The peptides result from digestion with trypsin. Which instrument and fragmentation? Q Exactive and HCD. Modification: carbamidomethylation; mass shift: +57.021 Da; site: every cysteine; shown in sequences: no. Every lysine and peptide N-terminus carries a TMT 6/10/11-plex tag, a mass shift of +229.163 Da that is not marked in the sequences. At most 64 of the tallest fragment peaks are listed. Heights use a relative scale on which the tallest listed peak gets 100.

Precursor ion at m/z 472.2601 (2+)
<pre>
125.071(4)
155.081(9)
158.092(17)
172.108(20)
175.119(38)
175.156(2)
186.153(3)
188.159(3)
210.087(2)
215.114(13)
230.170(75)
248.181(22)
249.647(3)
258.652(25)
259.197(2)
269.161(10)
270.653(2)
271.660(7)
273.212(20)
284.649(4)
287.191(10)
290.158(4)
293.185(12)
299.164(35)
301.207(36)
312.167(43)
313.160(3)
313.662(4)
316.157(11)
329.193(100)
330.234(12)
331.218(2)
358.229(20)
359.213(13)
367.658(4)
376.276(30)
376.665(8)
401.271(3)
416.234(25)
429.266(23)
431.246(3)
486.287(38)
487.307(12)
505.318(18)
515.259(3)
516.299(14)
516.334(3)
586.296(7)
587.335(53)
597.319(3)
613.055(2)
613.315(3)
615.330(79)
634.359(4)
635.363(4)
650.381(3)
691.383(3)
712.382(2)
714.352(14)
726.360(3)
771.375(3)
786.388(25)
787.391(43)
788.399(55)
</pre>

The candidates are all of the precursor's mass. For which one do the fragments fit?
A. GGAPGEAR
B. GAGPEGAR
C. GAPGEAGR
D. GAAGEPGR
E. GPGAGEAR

D, peptide GAAGEPGR. Series b and y, matched ions: 2 for A, 4 for B, 5 for C, 10 for D and 2 for E.

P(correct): 0.99
Peak labels:
158.092 y1-17
175.119 y1
215.114 y2-17
230.170 tag ion
259.197 a1
284.649 y6-18^2
287.191 b1
312.167 y3-17
329.193 y3
330.234 a2
358.229 b2
401.271 a3
429.266 b3
486.287 b4
515.259 y5
586.296 y6
587.335 a5
597.319 b5-18
615.330 b5
712.382 b6